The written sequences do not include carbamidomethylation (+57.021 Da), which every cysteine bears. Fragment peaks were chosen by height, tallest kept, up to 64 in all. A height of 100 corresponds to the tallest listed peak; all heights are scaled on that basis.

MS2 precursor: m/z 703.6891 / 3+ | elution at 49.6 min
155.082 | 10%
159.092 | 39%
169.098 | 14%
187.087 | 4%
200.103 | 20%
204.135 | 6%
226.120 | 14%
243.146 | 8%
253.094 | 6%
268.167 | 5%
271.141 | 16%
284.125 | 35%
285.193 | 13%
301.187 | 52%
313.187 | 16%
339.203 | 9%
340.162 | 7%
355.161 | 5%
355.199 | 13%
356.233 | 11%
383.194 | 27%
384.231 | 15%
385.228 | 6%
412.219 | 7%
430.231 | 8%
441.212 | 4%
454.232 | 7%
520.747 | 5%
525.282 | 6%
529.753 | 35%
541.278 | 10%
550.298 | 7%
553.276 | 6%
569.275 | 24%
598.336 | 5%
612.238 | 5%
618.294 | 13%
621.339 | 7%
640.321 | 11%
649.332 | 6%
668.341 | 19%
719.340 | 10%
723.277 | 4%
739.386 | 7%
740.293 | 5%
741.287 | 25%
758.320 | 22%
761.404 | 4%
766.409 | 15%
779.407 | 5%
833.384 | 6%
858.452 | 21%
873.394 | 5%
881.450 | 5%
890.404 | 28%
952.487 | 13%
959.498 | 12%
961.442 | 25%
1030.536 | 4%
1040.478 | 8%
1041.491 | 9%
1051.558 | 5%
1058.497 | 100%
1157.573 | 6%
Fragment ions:
204.135,y2+ +GK
301.187,y3+ +P
430.231,y4+ +E
618.294,y6+ +GM
719.340,y7+ +T
833.384,y8+ +N
890.404,y9+ +G
961.442,y10+ +A
1058.497,y11+ +P
529.753,y11++
1157.573,y12+ +V
200.103,b3+ +AGA
313.187,b4+ +L
766.409,b9+
952.487,b10+ +W
1051.558,b11+ +V
412.219,y4-H2O+
1040.478,y11-H2O+
520.747,y11-H2O++
649.332,b8-H2O+
285.193,a4+
155.082,internal-PG
169.098,internal-AP
226.120,internal-PAG
268.167,internal-VPA
284.125,internal-PAD
340.162,internal-PAGN
355.161,internal-APAD
383.194,internal-PADV
385.228,internal-VWV
441.212,internal-PAGNT
569.275,internal-PADVW
668.341,internal-PADVWV
159.092,imm W
1041.491,y11-H2O+ isotope
Proposed sequence: AGALAPADVWVPAGNTGMEPGK, 99%
PTMs: none | Elemental formula: C93H145N25O29S | Calculated mass: 2108.0361 Da | Precursor mass error: +4.5 ppm | Share of listed intensity explained: 70% | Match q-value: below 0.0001 | Organism: Gibberella zeae | Measured neutral mass: 2108.045 Da | Residues whose order the peaks leave open: A1-A3, A5-V9, G17-M18, G21-K22

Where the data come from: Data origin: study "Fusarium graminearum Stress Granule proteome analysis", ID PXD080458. Species sampled: Fusarium graminearum. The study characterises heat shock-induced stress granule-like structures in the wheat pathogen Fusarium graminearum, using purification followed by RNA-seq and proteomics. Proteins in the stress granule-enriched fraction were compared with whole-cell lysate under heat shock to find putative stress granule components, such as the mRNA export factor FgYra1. Sample details: extract: stress granule-enriched fraction. Enzymatic digestion was performed using trypsin. Instrument: Q Exactive.